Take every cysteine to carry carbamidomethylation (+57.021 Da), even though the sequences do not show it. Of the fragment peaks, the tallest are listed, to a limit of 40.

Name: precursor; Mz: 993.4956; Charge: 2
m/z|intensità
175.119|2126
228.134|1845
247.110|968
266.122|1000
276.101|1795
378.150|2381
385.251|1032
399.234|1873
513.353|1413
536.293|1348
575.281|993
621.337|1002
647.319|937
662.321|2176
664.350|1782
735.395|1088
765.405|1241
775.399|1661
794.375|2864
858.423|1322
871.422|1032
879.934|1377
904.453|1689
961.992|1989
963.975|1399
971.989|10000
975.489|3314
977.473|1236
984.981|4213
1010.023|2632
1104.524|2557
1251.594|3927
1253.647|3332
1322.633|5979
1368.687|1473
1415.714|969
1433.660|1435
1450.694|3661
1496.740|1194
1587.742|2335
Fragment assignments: 175.119 is y1 +R; 575.281 is y5; 662.321 is y6 +S; 775.399 is y7 +L; 904.453 is y8 +E; 975.489 is y9 +A; 1104.524 is y10 +E; 1251.594 is y11 +F; 1322.633 is y12 +A; 1450.694 is y13 +Q; 1587.742 is y14 +H; 794.375 is y14 2+; 858.423 is y15 2+ +K; 399.234 is b3 +[Carbamyl]-VQK; 536.293 is b4 +H; 664.350 is b5 +Q; 735.395 is b6 +A; 1433.660 is y13-NH3; 647.319 is b5-NH3; 984.981 is precursor-NH3 2+; 266.122 is internal HQ
Likeliest peptide: [Carbamyl]-VQKHQAFEAELSANQSR [confident]
Modified residues: carbamylation on the N-terminus; Monoisotopic mass: 1984.9715 Da; Intensity explained: 56%; Cleavages seen: 12 of 16; Source protein: Spectrin alpha chain, non-erythrocytic 1 (SPTAN1, Q13813); Location: 611-627; Residues whose order the peaks leave open: V1-Q2, A13-S16

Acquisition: This sample is of Homo sapiens origin. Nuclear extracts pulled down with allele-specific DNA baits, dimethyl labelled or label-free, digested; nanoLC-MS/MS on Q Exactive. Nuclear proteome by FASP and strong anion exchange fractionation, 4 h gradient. Experimental condition: strain: LoVo. Protease used: trypsin. These are HCD spectra.